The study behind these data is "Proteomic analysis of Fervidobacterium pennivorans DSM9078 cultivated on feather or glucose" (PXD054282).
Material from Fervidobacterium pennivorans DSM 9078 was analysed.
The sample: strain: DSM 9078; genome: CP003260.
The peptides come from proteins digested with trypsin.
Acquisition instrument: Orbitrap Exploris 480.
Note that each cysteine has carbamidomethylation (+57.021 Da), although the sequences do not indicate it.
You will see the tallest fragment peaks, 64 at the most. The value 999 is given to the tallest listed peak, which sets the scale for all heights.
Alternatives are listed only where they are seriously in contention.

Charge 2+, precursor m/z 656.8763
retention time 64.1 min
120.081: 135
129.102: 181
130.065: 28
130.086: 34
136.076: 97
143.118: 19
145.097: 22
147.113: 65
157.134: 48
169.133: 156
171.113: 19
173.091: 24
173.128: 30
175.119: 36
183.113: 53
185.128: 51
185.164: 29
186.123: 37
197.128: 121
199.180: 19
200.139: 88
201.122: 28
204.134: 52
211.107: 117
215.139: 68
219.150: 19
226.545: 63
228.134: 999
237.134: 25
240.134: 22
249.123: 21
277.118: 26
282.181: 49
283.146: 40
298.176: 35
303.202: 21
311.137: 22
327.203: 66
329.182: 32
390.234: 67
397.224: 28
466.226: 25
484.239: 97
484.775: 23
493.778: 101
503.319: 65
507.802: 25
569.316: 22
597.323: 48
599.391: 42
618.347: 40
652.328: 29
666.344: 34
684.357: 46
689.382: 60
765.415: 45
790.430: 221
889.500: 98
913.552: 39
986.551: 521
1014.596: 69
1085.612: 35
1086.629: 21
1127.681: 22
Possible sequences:
- LNVPVTADISVGK | almost certain, 99%
Chemical formula: C58H101N15O19 | Calculated monoisotopic mass: 1311.7398 Da | Backbone bonds with an ion: 11 of 12 | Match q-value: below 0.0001 | Neutral mass: 1311.738 Da
Matched peaks:
120.081: 135 (n/a)
129.102: 181 (y1-H2O)
130.065: 28 (n/a)
130.086: 34 (y1-NH3)
136.076: 97 (n/a)
143.118: 19 (n/a)
145.097: 22 (int(TA-CO))
147.113: 65 (y1)
157.134: 48 (n/a)
169.133: 156 (int(VP-CO))
171.113: 19 (n/a)
173.091: 24 (int(TA))
173.128: 30 (int(VT-CO))
175.119: 36 (n/a)
183.113: 53 (int(VT-H2O))
185.128: 51 (n/a)
185.164: 29 (n/a)
186.123: 37 (y2-H2O)
197.128: 121 (int(VP))
199.180: 19 (n/a)
200.139: 88 (a2)
201.122: 28 (int(VT))
204.134: 52 (y2)
211.107: 117 (b2-NH3)
215.139: 68 (n/a)
219.150: 19 (n/a)
226.545: 63 (n/a)
228.134: 999 (b2)
237.134: 25 (n/a)
240.134: 22 (n/a)
249.123: 21 (n/a)
277.118: 26 (n/a)
282.181: 49 (n/a)
283.146: 40 (n/a)
298.176: 35 (int(PVT))
303.202: 21 (y3)
311.137: 22 (n/a)
327.203: 66 (b3)
329.182: 32 (n/a)
390.234: 67 (y4)
397.224: 28 (n/a)
466.226: 25 (n/a)
484.239: 97 (int(PVTAD))
484.775: 23 (y10-H2O(2+))
493.778: 101 (y10(2+))
503.319: 65 (y5)
507.802: 25 (n/a)
569.316: 22 (n/a)
597.323: 48 (int(PVTADI))
599.391: 42 (n/a)
618.347: 40 (y6)
652.328: 29 (n/a)
666.344: 34 (n/a)
684.357: 46 (n/a)
689.382: 60 (y7)
765.415: 45 (n/a)
790.430: 221 (y8)
889.500: 98 (y9)
913.552: 39 (n/a)
986.551: 521 (y10)
1014.596: 69 (n/a)
1085.612: 35 (y11)
1086.629: 21 (n/a)
1127.681: 22 (n/a)